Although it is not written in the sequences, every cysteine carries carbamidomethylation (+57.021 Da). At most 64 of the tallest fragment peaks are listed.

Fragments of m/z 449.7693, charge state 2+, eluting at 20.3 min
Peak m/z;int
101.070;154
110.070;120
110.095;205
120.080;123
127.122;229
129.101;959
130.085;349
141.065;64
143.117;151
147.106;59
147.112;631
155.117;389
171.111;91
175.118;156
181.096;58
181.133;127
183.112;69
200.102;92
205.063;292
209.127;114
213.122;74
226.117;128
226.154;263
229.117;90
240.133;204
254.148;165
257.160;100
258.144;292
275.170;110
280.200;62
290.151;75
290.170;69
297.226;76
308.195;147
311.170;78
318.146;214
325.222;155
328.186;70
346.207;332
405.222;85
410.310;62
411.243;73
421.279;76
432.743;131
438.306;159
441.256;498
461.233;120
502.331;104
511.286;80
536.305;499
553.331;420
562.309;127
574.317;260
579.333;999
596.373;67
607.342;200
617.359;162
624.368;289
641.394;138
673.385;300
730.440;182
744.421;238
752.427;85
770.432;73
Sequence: [+26.0157]-KAVIDAQK
Match probability: 0.90
Calculated monoisotopic mass: 897.5284 Da
Error: -4.8 ppm
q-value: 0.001
Protein match: Hypothetical lipoprotein (Fjoh_1921, A5FIL5)
Residues: 170-177
Taxon: Flavobacterium johnsoniae
Residues the ladder does not order: none
Fragment ions:
- y1 +K, 147.112
- y2 +Q, 275.170
- y3 +A, 346.207
- y4 +D, 461.233
- y5 +I, 574.317
- y6 +V, 673.385
- y7 +A, 744.421
- b1 +[+26.0157]-K, 155.117
- b2 +A, 226.154
- b3 +V, 325.222
- b4 +I, 438.306
- b5 +D, 553.331
- b6 +A, 624.368
- b7 +Q, 752.427
- y1-H2O, 129.101
- y1-NH3, 130.085
- y2-H2O, 257.160
- y2-NH3, 258.144
- b2-NH3, 209.127
- b3-NH3, 308.195
- b4-NH3, 421.279
- b5-NH3, 536.305
- b6-NH3, 607.342
- a1, 127.122
- a3, 297.226
- a4, 410.310
- a6, 596.373
- parent-NH3++, 441.256
- int AV-CO, 143.117
- int AV, 171.111
- int AQ, 200.102
- int ID, 229.117
- int VID, 328.186
- imm. Q, 101.070

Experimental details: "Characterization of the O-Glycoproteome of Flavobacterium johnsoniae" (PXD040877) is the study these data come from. The sample is from Flavobacterium johnsoniae UW101. The sample: strain: UW101; material: soluble fraction; extract: SDS-PAGE gel bands, trypsin digest. Proteins were cut into peptides with trypsin. The mass spectrometer used for acquisition was Orbitrap Fusion Lumos.